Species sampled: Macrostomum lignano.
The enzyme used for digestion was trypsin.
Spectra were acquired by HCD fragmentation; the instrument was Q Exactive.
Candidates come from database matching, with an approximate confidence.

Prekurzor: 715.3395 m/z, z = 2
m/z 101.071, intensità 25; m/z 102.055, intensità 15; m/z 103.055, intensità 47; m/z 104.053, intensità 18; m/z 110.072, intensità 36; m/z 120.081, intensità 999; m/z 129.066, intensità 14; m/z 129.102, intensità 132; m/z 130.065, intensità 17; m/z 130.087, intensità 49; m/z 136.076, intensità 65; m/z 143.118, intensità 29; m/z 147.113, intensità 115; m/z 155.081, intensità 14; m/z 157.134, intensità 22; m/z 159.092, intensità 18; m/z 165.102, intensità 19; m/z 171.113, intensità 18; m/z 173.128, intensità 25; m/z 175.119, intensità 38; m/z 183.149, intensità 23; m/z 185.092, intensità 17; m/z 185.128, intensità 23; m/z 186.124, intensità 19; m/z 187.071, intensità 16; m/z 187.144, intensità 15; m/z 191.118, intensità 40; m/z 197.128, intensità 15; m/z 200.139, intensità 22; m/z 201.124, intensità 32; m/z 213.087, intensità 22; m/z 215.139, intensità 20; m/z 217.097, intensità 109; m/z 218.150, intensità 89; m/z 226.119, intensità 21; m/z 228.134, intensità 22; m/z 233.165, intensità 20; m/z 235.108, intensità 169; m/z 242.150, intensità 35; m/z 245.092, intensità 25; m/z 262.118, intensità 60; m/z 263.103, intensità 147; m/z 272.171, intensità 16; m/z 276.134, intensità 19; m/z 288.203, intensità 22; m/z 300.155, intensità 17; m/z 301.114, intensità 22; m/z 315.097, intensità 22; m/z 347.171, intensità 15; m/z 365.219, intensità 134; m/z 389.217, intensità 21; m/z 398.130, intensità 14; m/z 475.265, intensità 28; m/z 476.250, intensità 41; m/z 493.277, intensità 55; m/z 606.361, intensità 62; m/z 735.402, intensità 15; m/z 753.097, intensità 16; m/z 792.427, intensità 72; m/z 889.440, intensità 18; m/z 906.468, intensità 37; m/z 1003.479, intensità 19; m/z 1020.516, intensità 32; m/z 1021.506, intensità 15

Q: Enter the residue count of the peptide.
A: Residues: 12.

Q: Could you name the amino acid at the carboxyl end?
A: That is lysine (K).

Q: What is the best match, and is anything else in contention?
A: FDFNNGELQFAK (very high, 99%)

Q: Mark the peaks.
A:
147.113 y1+
218.150 y2+
365.219 y3+
493.277 y4+
606.361 y5+
735.402 y6+
792.427 y7+
906.468 y8+
1020.516 y9+
263.103 b2+
129.102 y1-H2O+
130.087 y1-NH3+
200.139 y2-H2O+
201.124 y2-NH3+
475.265 y4-H2O+
476.250 y4-NH3+
889.440 y8-NH3+
1003.479 y9-NH3+
245.092 b2-H2O+
235.108 a2+
187.071 internal GE
242.150 internal LQ
262.118 internal FN
276.134 internal QF
300.155 internal GEL
301.114 internal NGE
347.171 internal QFA
389.217 internal LQF
101.071 Imm-Q
102.055 Imm-E
120.081 Imm-F